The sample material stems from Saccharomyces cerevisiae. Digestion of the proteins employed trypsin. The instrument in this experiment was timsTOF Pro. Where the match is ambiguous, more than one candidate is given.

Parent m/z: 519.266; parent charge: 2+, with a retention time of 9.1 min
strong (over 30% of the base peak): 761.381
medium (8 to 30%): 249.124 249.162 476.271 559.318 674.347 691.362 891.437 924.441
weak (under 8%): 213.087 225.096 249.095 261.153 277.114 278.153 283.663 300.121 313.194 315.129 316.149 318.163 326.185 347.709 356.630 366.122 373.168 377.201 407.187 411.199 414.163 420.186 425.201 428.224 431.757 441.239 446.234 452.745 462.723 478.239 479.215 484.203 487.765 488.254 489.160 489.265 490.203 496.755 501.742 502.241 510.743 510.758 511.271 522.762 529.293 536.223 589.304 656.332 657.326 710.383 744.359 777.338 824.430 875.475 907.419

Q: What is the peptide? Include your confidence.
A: IYSDIGQNK, probability 99%

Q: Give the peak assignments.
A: y(7) (761.38), a(2) (249.16), y(8) (924.44), y(6) (674.35), y(5) (559.32), b(8) (891.44), y(6)-H2O (656.33), y(4) (446.23), y(2) (261.15), SDI internal (316.15), y(8)-NH3 (907.42), precursor-NH3 2+ (510.76), y(6)-NH3 (657.33), y(4)-H2O (428.22), y(8) 2+ (462.72), y(7)-NH3 (744.36), SDIG internal (373.17), b(4) (479.22)

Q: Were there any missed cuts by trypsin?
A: Missed sites: 0.